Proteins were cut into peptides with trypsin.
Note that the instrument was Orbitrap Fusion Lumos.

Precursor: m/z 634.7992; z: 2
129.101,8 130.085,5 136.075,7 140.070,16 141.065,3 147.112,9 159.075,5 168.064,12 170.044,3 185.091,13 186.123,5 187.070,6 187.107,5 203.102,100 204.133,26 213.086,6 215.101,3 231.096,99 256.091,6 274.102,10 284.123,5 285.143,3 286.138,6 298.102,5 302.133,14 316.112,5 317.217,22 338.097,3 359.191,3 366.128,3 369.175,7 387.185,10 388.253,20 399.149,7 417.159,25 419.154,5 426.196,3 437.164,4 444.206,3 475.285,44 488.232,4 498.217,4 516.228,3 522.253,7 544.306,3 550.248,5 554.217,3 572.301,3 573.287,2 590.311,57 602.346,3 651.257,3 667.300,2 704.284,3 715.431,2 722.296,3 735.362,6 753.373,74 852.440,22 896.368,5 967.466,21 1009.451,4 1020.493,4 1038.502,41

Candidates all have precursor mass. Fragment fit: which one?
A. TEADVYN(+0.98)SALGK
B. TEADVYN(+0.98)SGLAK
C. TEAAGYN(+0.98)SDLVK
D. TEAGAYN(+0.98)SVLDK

The answer is TEADVYN(+0.98)SALGK, option A. Match counts for b and y ions: 14 for A, 12 for B, 5 for C and 5 for D.

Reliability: very high
Interpreted peaks:
ion	m/z
a2	203.102
b2	231.096
y7	753.373
y6	590.311
y5	475.285
y10	1038.502
y2	204.133
b4	417.159
y3	317.217
y8	852.440
y9	967.466
y4	388.253
b3	302.133
int(N(+0.98)SAL)	387.185
int(N(+0.98)SA)	274.102
y1	147.112
y1-18	129.101
immonium Y	136.075
b4-18	399.149
y7-18	735.362
b2-18	213.086
int(ADV)	286.138
int(AD)	187.070
int(N(+0.98)SA-18)	256.091
int(EAD)	316.112
y2-18	186.123
b3-18	284.123
y1-17	130.085
y2-17	187.107
int(SA)	159.075
int(EAD-18)	298.102
b5-18	498.217
a5	488.232
y10-18	1020.493
int(YN(+0.98)SA)	437.164
int(DV)	215.101
int(YN(+0.98)S)	366.128
y6-18	572.301
b5	516.228
int(SA-18)	141.065
y6-17	573.287